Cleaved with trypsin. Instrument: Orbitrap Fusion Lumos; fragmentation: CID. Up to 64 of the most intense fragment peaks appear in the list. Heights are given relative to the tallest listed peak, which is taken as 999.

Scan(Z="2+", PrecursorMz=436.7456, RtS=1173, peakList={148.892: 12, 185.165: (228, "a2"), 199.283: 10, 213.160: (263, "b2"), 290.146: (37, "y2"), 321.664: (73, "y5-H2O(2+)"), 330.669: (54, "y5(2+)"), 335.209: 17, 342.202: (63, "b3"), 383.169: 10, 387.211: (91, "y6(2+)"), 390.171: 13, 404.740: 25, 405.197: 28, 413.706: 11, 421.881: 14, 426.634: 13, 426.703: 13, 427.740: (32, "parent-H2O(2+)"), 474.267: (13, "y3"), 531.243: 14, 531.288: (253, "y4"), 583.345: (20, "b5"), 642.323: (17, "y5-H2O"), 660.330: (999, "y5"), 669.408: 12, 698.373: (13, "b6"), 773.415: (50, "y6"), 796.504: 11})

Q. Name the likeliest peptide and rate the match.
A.
- VLEGK[Propionyl]DR, probability 90%